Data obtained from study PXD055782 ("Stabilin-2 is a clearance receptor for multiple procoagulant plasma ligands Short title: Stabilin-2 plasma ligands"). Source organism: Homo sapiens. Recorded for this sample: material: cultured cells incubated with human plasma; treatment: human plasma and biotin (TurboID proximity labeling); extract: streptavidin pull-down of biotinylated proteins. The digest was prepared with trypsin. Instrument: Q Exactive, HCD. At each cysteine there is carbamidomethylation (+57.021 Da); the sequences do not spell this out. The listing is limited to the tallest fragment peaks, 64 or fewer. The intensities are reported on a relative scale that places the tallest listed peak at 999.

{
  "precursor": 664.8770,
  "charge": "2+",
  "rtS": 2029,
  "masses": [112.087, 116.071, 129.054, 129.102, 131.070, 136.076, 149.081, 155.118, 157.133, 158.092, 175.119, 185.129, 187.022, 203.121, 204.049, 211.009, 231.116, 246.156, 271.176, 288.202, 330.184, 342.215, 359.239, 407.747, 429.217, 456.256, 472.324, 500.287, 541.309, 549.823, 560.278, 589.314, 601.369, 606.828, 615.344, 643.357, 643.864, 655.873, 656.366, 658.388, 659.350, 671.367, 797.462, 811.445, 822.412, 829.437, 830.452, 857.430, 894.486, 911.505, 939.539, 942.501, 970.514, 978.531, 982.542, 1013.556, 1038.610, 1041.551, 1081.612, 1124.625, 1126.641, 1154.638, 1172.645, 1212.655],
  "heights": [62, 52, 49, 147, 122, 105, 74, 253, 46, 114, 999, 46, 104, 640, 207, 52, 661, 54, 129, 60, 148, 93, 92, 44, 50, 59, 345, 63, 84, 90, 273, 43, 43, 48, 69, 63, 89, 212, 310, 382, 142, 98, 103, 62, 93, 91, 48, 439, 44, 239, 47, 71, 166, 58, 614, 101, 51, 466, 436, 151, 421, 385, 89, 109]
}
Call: VMVANRGEIAIR, confident
PTMs: none | Chemical formula: C56H101N19O16S | Theoretical neutral mass: 1327.7394 Da | Explained intensity: 77% | Taxon: Homo sapiens | Neutral mass: 1327.739 Da
Matched peaks:
ion	m/z
y1	175.119
y2	288.202
y3	359.239
y4	472.324
y5	601.369
y6	658.388
y7++	407.747
y9++	500.287
y10++	549.823
y11++	615.344
b2	231.116
b3	330.184
b6	671.367
b8	857.430
b8++	429.217
b9	970.514
b10	1041.551
b11	1154.638
y1-NH3	158.092
y2-NH3	271.176
y3-NH3	342.215
y7-NH3	797.462
y8-NH3	911.505
y8-NH3++	456.256
y9-NH3	982.542
y10-NH3	1081.612
y10-NH3++	541.309
y11-NH3	1212.655
y11-NH3++	606.828
a2	203.121
a8	829.437
a10	1013.556
a11	1126.641
prec-H2O++	655.873
prec-NH3++	656.366
IA-CO internal	157.133
IA internal	185.129
imm. R-NH3	112.087